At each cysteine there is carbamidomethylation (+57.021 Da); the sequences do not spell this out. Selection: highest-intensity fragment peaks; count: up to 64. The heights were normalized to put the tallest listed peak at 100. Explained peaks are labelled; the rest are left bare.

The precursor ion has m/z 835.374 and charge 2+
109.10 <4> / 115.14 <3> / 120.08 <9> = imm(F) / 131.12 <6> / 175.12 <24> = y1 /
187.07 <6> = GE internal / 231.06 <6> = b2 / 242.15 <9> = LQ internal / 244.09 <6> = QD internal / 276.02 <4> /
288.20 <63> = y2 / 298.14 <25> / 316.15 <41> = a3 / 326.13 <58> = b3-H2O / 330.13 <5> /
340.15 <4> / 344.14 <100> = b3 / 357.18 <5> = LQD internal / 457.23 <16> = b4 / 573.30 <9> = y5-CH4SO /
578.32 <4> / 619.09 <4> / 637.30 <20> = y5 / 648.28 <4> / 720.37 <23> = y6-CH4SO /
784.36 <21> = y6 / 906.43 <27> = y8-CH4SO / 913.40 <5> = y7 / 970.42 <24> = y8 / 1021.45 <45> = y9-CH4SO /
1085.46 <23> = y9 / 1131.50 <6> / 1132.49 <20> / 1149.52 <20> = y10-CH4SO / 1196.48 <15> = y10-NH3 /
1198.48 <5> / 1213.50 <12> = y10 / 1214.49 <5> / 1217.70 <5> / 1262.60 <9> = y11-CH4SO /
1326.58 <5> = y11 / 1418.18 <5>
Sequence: [+27.9949]-DSLLQDGEFSM[+15.9949]DLR (prob. 85%)
Calculated monoisotopic mass: 1668.7301 Da; Share of listed intensity explained: 85%; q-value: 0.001; Neutral mass: 1668.733 Da; Order not shown by the fragments: D1-S2, S10-D12

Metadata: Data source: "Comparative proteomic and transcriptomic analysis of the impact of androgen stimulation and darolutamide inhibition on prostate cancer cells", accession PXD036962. organism=Homo sapiens. Conditions of this sample: strain: VCaP; material: prostate cancer cell line. Digest: trypsin. Instrument: Q Exactive Plus, HCD.